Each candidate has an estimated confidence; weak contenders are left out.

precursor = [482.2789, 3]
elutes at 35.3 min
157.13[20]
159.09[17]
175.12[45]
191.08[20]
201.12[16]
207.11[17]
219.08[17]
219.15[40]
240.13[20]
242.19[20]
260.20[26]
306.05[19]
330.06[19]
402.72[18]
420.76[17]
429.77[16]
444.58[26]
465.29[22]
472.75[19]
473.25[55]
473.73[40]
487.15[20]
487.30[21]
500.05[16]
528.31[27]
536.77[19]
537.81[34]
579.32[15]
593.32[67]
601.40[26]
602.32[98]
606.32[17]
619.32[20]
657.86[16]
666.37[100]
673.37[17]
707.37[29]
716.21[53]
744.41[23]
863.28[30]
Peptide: LKESEEKEVLLK, 99%
Calculated monoisotopic mass: 1443.8185 Da
Precursor error: -2.5 ppm
Explained intensity: 40%
Bond coverage: 7 of 11
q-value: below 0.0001
Residues whose order the peaks leave open: S4-E5, E6-K7, E8-V9, L11-K12
Assignments:
157.13[20] <?>
159.09[17] <?>
175.12[45] <?>
191.08[20] <?>
201.12[16] <?>
207.11[17] <?>
219.08[17] <?>
219.15[40] <?>
240.13[20] <?>
242.19[20] <b2+>
260.20[26] <y2+>
306.05[19] <?>
330.06[19] <?>
402.72[18] <?>
420.76[17] <y7-H2O++>
429.77[16] <y7++>
444.58[26] <y11+++>
465.29[22] <?>
472.75[19] <?>
473.25[55] <?>
473.73[40] <?>
487.15[20] <?>
487.30[21] <?>
500.05[16] <?>
528.31[27] <?>
536.77[19] <b9++>
537.81[34] <y9++>
579.32[15] <?>
593.32[67] <b10++>
601.40[26] <y5+>
602.32[98] <y10++>
606.32[17] <?>
619.32[20] <?>
657.86[16] <y11-NH3++>
666.37[100] <y11++>
673.37[17] <?>
707.37[29] <?>
716.21[53] <?>
744.41[23] <?>
863.28[30] <?>

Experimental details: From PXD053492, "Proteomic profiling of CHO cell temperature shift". Source organism: Cricetulus griseus. Experimental condition: strain: CHO-K1 (monoclonal antibody producing); material: cells; medium: SFM-II; treatment: 37 °C (no shift). Digestion enzyme: trypsin. Instrument = Orbitrap Eclipse; fragmentation = HCD.